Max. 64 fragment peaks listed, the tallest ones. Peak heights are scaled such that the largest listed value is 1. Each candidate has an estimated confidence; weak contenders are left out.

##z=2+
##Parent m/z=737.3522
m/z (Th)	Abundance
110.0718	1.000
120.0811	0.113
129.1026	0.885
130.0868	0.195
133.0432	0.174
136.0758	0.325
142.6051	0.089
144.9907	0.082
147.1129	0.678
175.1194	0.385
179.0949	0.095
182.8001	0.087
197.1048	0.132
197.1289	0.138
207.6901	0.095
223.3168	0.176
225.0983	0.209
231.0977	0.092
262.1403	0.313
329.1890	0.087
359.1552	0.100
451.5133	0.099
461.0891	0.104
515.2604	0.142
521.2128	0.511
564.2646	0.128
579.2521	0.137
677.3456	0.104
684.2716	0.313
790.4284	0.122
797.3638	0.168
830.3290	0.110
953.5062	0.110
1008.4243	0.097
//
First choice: [Gln->pyro-Glu]-QNASHYLLSTNDK
Confidence: 0.99
Molecular formula: C63H96N18O23
Calculated monoisotopic mass: 1472.6896 Da
Intensity explained: 70%
Bonds covered: 6 of 12
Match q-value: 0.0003
From protein: Protein phosphatase PP2A regulatory subunit B (SMACR_04241, A0A8S8ZUE0)
Neutral mass: 1472.690 Da
Residues whose order the peaks leave open: Q1-H5, S9-N11
Identified fragments: [(110.0718, "imm H"), (129.1026, "y(1)-H2O+"), (130.0868, "y(1)-NH3+"), (136.0758, "imm Y"), (147.1129, "y(1)+"), (197.1048, "internal SH-CO"), (225.0983, "internal SH"), (262.1403, "y(2)+"), (359.1552, "y(3)-NH3+"), (521.2128, "b(5)+"), (564.2646, "y(5)+"), (677.3456, "y(6)+"), (684.2716, "b(6)+"), (790.4284, "y(7)+"), (797.3638, "b(7)+"), (953.5062, "y(8)+")]

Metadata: The sample analysed here came from Sordaria macrospora. Digestion enzyme: trypsin. MS used: Q Exactive HF. Charge deconvolution was applied to those fragments whose charge was readable.